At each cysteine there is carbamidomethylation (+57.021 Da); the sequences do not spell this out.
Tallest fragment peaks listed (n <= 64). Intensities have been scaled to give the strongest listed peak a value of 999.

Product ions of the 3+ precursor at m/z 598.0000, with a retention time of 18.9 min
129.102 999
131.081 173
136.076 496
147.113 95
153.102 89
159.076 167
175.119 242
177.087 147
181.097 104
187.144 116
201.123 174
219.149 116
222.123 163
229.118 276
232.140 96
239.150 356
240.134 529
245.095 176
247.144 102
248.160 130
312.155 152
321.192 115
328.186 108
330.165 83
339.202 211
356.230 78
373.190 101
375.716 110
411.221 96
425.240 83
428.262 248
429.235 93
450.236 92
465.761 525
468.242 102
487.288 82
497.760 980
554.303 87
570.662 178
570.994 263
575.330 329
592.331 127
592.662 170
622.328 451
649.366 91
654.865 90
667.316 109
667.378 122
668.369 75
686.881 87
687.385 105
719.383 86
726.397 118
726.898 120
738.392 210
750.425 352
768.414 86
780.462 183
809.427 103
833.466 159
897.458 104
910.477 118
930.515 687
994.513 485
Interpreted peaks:
175.12  y1
622.33  y5
750.43  y6
375.72  y6++
897.46  y7
994.51  y8
497.76  y8++
554.30  y9++
768.41  y13++
356.23  b3
833.47  y7-CH4SO
930.52  y8-CH4SO
465.76  y8-CH4SO++
239.15  b2-H2O
240.13  b2-NH3
339.20  b3-NH3
468.24  b4-NH3
667.38  b6-H2O
780.46  b7-H2O
201.12  int. VT
229.12  int. VE
245.10  int. PM[+15.9949]
312.16  int. EVT-H2O
328.19  int. VEV
330.17  int. EVT
373.19  int. PM[+15.9949]K
429.24  int. VEVT
136.08  imm. Y
Top hit: QKVEVTIPM[+15.9949]KGNYIR, probability 99%
Formula: C79H134N22O23S
Protein: Ribosome hibernation promoting factor (raiA, C7G8P2)
Location: 48-62
Protein's organism: Roseburia intestinalis
Precursor neutral mass: 1790.978 Da

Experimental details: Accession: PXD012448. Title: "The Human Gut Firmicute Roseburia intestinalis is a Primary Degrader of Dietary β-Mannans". The sample originates from Roseburia intestinalis L1-82. Sample conditions: strain: L1-82; genome: PRJNA30005; medium: YCFA with 0.5% glucose; time: mid-exponential phase. Protease: trypsin. Fragmentation by HCD; spectra measured on Q Exactive.